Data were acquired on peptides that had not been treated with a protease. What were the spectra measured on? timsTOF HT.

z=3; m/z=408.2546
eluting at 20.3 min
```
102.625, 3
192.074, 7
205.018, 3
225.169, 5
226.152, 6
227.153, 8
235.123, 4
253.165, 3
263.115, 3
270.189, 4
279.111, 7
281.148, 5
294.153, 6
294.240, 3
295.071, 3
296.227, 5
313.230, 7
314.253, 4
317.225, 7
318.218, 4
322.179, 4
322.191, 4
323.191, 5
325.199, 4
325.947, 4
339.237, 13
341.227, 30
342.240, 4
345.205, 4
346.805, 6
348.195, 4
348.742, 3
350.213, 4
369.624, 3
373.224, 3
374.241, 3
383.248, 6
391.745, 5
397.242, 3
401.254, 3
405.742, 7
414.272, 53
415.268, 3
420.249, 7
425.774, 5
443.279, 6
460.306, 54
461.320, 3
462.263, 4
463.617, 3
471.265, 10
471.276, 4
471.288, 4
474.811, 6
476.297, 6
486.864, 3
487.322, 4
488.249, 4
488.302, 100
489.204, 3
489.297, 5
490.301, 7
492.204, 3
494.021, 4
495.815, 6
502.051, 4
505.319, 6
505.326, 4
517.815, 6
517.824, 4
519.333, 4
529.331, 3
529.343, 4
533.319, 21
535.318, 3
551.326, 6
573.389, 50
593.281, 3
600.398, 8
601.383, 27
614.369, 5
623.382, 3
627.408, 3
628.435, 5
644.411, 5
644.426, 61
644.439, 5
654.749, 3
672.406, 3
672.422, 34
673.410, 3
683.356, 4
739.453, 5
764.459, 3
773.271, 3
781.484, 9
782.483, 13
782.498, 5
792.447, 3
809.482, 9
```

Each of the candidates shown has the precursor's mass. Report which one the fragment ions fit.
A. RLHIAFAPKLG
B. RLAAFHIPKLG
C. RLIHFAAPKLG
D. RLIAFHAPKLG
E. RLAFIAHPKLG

RLAFIAHPKLG, choice E. Matched b and y fragment ions: 4 for A, 5 for B, 4 for C, 5 for D and 9 for E.

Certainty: almost certain
Peaks accounted for: 253.165 -> b(2)-NH3 | 270.189 -> b(2) | 313.230 -> a(3) | 339.237 -> int PKL | 341.227 -> b(3) | 397.242 -> y(4)-NH3 | 414.272 -> y(4) | 460.306 -> a(4) | 471.276 -> b(4)-NH3 | 476.297 -> int HPKL | 488.302 -> b(4) | 517.815 -> b(9)^2 | 551.326 -> y(5) | 573.389 -> a(5) | 601.383 -> b(5) | 644.426 -> a(6) | 672.422 -> b(6) | 781.484 -> a(7) | 792.447 -> b(7)-NH3 | 809.482 -> b(7)